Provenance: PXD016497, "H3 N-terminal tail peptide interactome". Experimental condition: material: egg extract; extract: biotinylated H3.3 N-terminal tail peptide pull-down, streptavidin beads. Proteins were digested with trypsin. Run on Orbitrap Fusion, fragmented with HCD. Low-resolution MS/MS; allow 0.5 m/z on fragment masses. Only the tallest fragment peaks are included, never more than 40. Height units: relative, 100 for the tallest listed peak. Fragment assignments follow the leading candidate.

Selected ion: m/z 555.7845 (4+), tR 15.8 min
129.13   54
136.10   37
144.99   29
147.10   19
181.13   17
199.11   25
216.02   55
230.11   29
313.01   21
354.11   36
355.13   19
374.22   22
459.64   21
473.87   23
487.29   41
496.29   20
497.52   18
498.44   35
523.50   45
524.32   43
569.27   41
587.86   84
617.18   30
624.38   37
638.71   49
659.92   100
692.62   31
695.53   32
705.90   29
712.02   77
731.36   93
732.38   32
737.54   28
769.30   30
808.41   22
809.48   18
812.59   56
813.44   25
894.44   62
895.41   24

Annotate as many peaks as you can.
147.10 [y1 +K]; 374.22 [y3 +AR]; 487.29 [y4 +L]; 624.38 [y5 +H]; 313.01 [y5++]; 737.54 [y6 +L]; 808.41 [y7 +A]; 695.53 [y12++]; 731.36 [y13++ +A]; 812.59 [y14++ +Y]; 659.92 [y17+++ +TDH]; 712.02 [y19+++ +GV]; 144.99 [b2 +SG]; 129.13 [y1-H2O]; 216.02 [a3]; 587.86 [b11++ or y15+++]; 638.71 [y11++ or b12++]; 136.10 [imm. Y]

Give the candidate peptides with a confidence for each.
#1 SGVTDHYALDDTHALHLARK (very strong)

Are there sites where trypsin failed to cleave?
Yes, 1: after R19.

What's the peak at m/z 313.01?
Ion y5++ is the peak at m/z 313.01: the last 5 residues (HLARK), charge 2+.

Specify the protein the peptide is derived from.
Methylcrotonoyl-CoA carboxylase beta chain, mitochondrial (mccc2.S, A2VD97), residues 269 to 288; the same sequence is also encoded elsewhere (other genes: 1).

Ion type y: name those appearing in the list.
y1, y3, y4, y5, y6, y7, y12, y13, y14, y17 and y19.